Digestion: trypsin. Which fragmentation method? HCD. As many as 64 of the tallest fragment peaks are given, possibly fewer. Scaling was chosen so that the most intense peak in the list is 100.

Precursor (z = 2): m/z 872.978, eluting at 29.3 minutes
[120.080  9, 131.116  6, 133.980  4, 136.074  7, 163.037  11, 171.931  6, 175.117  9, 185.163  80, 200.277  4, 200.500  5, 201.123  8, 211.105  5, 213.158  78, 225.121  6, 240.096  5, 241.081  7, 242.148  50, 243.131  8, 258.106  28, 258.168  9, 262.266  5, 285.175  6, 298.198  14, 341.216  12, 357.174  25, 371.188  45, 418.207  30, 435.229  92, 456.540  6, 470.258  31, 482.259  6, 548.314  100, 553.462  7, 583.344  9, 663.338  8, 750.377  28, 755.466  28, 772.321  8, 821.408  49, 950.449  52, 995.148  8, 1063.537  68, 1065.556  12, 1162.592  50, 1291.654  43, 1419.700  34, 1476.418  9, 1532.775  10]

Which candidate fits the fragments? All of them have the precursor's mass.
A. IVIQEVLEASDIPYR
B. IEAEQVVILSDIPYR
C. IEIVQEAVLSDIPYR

IVIQEVLEASDIPYR, choice A. Matched b and y ions stand at 14 for A, 6 for B and 8 for C.

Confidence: very high
Peak labels: 136.074 immonium Y, 175.117 y1, 185.163 a2, 213.158 b2, 225.121 internal LE-H2O, 240.096 internal QE-H2O, 242.148 internal IQ, 243.131 internal LE, 258.106 internal QE, 341.216 internal VIQ, 357.174 internal QEV, 371.188 internal IQE, 418.207 y3-NH3, 435.229 y3, 470.258 internal VIQE, 548.314 y4, 583.344 b5, 663.338 y5, 750.377 y6, 821.408 y7, 950.449 y8, 1063.537 y9, 1065.556 b10-NH3, 1162.592 y10, 1291.654 y11, 1419.700 y12, 1532.775 y13